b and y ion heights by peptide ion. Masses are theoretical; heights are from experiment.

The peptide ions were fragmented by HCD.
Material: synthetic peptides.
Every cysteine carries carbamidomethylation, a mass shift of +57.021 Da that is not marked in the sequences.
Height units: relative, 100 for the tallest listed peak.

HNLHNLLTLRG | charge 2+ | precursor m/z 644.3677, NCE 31
252.109 | 98 = b2; 365.193 | 51 = b3; 446.272 | 15 = y4; 462.275 | 29 = y8 2+; 472.259 | 8 = b8 2+; 502.252 | 15 = b4
518.817 | 12 = y9 2+; 559.356 | 19 = y5; 575.838 | 64 = y10 2+; 606.852 | 11 = b10 2+; 616.295 | 7 = b5; 672.440 | 18 = y6
786.483 | 65 = y7; 842.463 | 11 = b7; 923.542 | 100 = y8; 1036.626 | 87 = y9; 1150.669 | 38 = y10

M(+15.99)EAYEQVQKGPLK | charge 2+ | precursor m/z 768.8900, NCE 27
147.113 | 19 = y1; 260.197 | 2 = y2; 277.085 | 76 = b2; 348.122 | 100 = b3; 357.250 | 20 = y3; 414.271 | 64 = y4
449.279 | 2 = y8 2+; 511.186 | 21 = b4; 513.801 | 4 = y9 2+; 542.366 | 30 = y5; 590.769 | 3 = b10 2+; 595.332 | 15 = y10 2+
630.851 | 63 = y11 2+; 639.295 | 3 = b11 2+; 640.228 | 16 = b5; 670.425 | 35 = y6; 695.372 | 9 = y12 2+; 867.355 | 15 = b7
897.552 | 38 = y8; 995.414 | 7 = b8; 1026.594 | 49 = y9; 1123.509 | 5 = b9; 1180.530 | 7 = b10; 1189.658 | 57 = y10
1260.695 | 34 = y11; 1389.737 | 4 = y12; 1390.667 | 8 = b12

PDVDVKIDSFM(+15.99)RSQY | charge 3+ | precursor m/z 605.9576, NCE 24
182.081 | 30 = y1; 213.087 | 74 = b2; 310.140 | 3 = y2; 312.155 | 19 = b3; 327.676 | 2 = b6 2+; 384.219 | 8 = b7 2+
397.172 | 2 = y3; 424.192 | 2 = y6 2+; 427.182 | 35 = b4; 441.732 | 29 = b8 2+; 467.708 | 2 = y7 2+; 485.248 | 3 = b9 2+
526.251 | 16 = b5; 553.273 | 7 = y4; 558.782 | 3 = b10 2+; 581.763 | 5 = y9 2+; 645.811 | 13 = y10 2+; 654.346 | 9 = b6
695.345 | 50 = y11 2+; 700.308 | 13 = y5; 710.350 | 4 = b12 2+; 752.859 | 54 = y12 2+; 753.867 | 12 = b13 2+; 802.393 | 89 = y13 2+
817.896 | 21 = b14 2+; 847.377 | 7 = y6; 859.906 | 100 = y14 2+; 882.457 | 3 = b8; 934.409 | 18 = y7; 1049.436 | 20 = y8
1162.520 | 9 = y9

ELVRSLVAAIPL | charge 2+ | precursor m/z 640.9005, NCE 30
132.102 | 1 = y1; 229.155 | 100 = y2; 342.239 | 2 = y3; 399.248 | 1 = b7 2+; 434.766 | 4 = b8 2+; 470.285 | 2 = b9 2+
797.488 | 2 = b7; 868.525 | 4 = b8; 939.562 | 26 = b9; 1052.646 | 53 = b10

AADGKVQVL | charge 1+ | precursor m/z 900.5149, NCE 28
143.081 | 5 = b2; 315.130 | 10 = b4; 443.225 | 40 = b5; 542.293 | 100 = b6; 586.392 | 5 = y5; 643.414 | 13 = y6
670.352 | 59 = b7; 758.441 | 4 = y7; 769.420 | 93 = b8

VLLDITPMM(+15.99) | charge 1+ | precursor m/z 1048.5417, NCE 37
166.053 | 68 = y1; 213.160 | 63 = b2; 297.094 | 88 = y2; 326.244 | 8 = b3; 394.146 | 100 = y3; 441.271 | 30 = b4
495.194 | 20 = y4; 655.403 | 2 = b6

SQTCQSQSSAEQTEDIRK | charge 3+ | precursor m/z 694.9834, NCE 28
147.113 | 5 = y1; 216.098 | 62 = b2; 303.214 | 8 = y2; 317.146 | 11 = b3; 416.298 | 16 = y3; 445.241 | 5 = y7 2+
509.762 | 3 = y8 2+; 531.325 | 5 = y4; 545.280 | 5 = y9 2+; 632.312 | 9 = y11 2+; 660.367 | 5 = y5; 696.342 | 3 = y12 2+
739.858 | 36 = y13 2+; 761.415 | 20 = y6; 803.887 | 25 = y14 2+; 883.902 | 42 = y15 2+; 889.474 | 14 = y7; 934.426 | 100 = y16 2+
1018.516 | 9 = y8; 1089.553 | 9 = y9; 1176.585 | 5 = y10; 1263.618 | 9 = y11; 1478.708 | 6 = y13

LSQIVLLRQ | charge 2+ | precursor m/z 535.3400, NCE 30
147.076 | 6 = y1; 201.123 | 13 = b2; 303.178 | 18 = y2; 314.711 | 3 = y5 2+; 329.182 | 32 = b3; 416.262 | 26 = y3
435.282 | 2 = y7 2+; 442.266 | 14 = b4; 529.346 | 57 = y4; 541.334 | 4 = b5; 628.414 | 100 = y5; 741.498 | 66 = y6
869.557 | 21 = y7; 923.604 | 4 = b8; 956.589 | 20 = y8

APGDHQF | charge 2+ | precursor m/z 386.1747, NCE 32
166.086 | 44 = y1; 169.097 | 16 = b2; 294.145 | 17 = y2; 350.656 | 100 = y6 2+; 431.204 | 29 = y3; 478.204 | 6 = b5
546.231 | 8 = y4; 603.252 | 70 = y5; 700.305 | 24 = y6

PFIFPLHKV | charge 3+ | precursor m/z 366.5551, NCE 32
118.086 | 2 = y1; 192.124 | 3 = y3 2+; 245.128 | 100 = b2; 246.181 | 29 = y2; 297.192 | 9 = y5 2+; 358.213 | 54 = b3
370.726 | 3 = y6 2+; 383.240 | 51 = y3; 496.324 | 9 = y4; 505.281 | 18 = b4; 593.377 | 23 = y5; 602.334 | 2 = b5
740.445 | 13 = y6; 853.529 | 1 = y7

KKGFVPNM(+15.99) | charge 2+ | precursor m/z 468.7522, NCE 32
166.053 | 69 = y1; 257.197 | 19 = b2; 280.096 | 33 = y2; 377.149 | 87 = y3; 461.287 | 10 = b4; 476.217 | 8 = y4
560.355 | 100 = b5; 657.408 | 4 = b6; 771.451 | 24 = b7

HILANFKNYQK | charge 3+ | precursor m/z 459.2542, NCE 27
147.113 | 55 = y1; 218.139 | 2 = b4 2+; 251.150 | 90 = b2; 275.171 | 11 = y2; 340.690 | 12 = y5 2+; 364.234 | 27 = b3
412.742 | 7 = b7 2+; 414.224 | 19 = y6 2+; 435.271 | 36 = b4; 438.235 | 17 = y3; 469.764 | 18 = b8 2+; 471.246 | 15 = y7 2+
506.764 | 25 = y8 2+; 549.314 | 56 = b5; 551.296 | 30 = b9 2+; 552.278 | 78 = y4; 563.306 | 100 = y9 2+; 615.325 | 12 = b10 2+
619.848 | 48 = y10 2+; 680.373 | 34 = y5; 696.383 | 37 = b6; 824.478 | 8 = b7; 827.441 | 11 = y6; 941.484 | 7 = y7
1012.521 | 9 = y8; 1125.605 | 1 = y9

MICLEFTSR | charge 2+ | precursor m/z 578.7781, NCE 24
175.119 | 1 = y1; 245.132 | 26 = b2; 262.151 | 3 = y2; 363.199 | 6 = y3; 405.162 | 22 = b3; 456.716 | 36 = y7 2+
510.267 | 15 = y4; 513.258 | 10 = y8 2+; 518.247 | 6 = b4; 639.310 | 28 = y5; 647.289 | 4 = b5; 752.394 | 31 = y6
895.405 | 2 = b7; 912.424 | 100 = y7; 1025.508 | 7 = y8

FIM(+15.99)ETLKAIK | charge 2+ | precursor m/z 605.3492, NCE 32
147.113 | 49 = y1; 260.197 | 15 = y2; 261.160 | 55 = b2; 331.234 | 23 = y3; 408.195 | 24 = b3; 459.329 | 21 = y4
475.273 | 75 = y8 2+; 531.815 | 49 = y9 2+; 537.238 | 4 = b4; 572.413 | 16 = y5; 638.285 | 7 = b5; 673.461 | 35 = y6
751.370 | 5 = b6; 802.503 | 55 = y7; 879.464 | 2 = b7; 949.539 | 100 = y8; 1062.623 | 3 = y9; 1063.586 | 10 = b9